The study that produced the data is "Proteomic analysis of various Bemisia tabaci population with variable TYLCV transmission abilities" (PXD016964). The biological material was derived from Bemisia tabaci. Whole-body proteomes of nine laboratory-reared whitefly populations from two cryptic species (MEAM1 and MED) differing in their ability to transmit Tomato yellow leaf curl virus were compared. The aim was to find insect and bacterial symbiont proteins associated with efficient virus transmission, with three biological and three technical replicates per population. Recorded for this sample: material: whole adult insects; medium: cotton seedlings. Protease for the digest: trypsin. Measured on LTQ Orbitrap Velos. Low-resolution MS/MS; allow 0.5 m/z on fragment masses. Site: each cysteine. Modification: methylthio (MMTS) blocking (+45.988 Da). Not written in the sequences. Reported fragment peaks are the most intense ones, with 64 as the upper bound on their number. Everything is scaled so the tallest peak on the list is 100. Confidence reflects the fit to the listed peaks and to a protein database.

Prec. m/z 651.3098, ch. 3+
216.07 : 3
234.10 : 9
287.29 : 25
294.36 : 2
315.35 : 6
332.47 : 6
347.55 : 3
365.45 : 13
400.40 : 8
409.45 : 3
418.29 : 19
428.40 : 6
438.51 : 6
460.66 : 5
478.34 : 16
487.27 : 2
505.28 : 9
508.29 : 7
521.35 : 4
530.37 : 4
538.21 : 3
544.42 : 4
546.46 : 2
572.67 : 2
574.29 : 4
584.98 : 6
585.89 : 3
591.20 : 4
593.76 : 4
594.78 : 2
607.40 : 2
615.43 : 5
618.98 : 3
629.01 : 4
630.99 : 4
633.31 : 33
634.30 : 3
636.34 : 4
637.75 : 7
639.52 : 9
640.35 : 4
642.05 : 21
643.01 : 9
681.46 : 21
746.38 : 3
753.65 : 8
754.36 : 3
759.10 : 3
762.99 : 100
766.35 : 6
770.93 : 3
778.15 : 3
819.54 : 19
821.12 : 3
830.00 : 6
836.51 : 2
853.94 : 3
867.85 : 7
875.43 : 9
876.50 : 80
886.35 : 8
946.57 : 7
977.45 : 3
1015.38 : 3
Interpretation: AENIYSNGHTVVEEDFK
Chance of being right: 90%
Elemental formula: C85H126N22O31; Precursor error: +6.0 ppm; Explained intensity: 45%; Backbone bonds with an ion: 7 of 16; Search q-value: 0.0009; Protein match: non-specific serine/threonine protein kinase (BEMITA_LOCUS3582, A0A9P0G4C6); Position in protein: 188-204; Protein's organism: Bemisia tabaci; Neutral mass: 1950.908 Da; Order taken from the database: A1-E2, S6-V11, V12-E13, E14-D15, F16-K17
Fragment matches:
* 287.29 = a3 or b5-18^2+
* 538.21 = y4
* 574.29 = b5-17
* 591.20 = b5
* 593.76 = b11^2+
* 681.46 = y12^2+
* 762.99 = y13^2+
* 766.35 = y6
* 819.54 = y14^2+
* 830.00 = b15^2+
* 876.50 = y15^2+